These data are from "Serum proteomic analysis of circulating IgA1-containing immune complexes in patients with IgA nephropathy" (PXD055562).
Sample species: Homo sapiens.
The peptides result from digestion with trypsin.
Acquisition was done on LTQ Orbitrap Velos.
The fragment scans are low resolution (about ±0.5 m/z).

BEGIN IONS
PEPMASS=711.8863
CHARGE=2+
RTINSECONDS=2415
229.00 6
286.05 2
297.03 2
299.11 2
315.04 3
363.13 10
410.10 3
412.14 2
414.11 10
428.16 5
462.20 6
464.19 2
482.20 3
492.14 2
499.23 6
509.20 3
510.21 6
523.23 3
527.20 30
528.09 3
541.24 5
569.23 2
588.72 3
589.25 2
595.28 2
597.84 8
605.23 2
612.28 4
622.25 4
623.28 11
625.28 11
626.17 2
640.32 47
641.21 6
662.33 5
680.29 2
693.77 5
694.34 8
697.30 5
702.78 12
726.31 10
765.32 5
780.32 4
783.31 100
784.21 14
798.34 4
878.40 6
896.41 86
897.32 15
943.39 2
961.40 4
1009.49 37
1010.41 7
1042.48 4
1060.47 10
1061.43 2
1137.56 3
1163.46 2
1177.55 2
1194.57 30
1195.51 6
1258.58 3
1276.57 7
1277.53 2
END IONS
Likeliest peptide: VEGQILGTYVCIK (firm)
Mods: none | Molecular formula: C64H107N15O19S | Calculated mass: 1421.7588 Da | Cleavages seen: 12 of 12 | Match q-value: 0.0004 | Protein match: C4b-binding protein beta chain (C4BPB, P20851) | Location: 39-51 | Organism: Homo sapiens | Peptide ends: one end was not made by the enzyme | Residues the ladder does not order: none
Fragment annotation: y3 +CIK (363.13), y4 +V (462.20), y5 +Y (625.28), y6 +T (726.31), y7 +G (783.31), y8 +L (896.41), y9 +I (1009.49), y10 +Q (1137.56), y11 +G (1194.57), y11++ (597.84), y12++ +E (662.33), b2 +VE (229.00), b3 +G (286.05), b4 +Q (414.11), b5 +I (527.20), b6 +L (640.32), b7 +G (697.30), b8 +T (798.34), b9 +Y (961.40), b10 +V (1060.47), b11 +C (1163.46), b12 +I (1276.57), y7-H2O (765.32), y8-H2O (878.40), y11-NH3 (1177.55), b5-H2O (509.20), b5-NH3 (510.21), b6-H2O (622.25), b6-NH3 (623.28), b7-NH3 (680.29), b8-H2O (780.32), b9-H2O (943.39), b10-H2O (1042.48), b12-H2O (1258.58), a5 (499.23), a6 (612.28), parent-H2O++ (702.78), b5 isotope (528.09), y5 isotope (626.17), b6 isotope (641.21), y7 isotope (784.21), y8 isotope (897.32), y9 isotope (1010.41), b10 isotope (1061.43), y11 isotope (1195.51), b12 isotope (1277.53)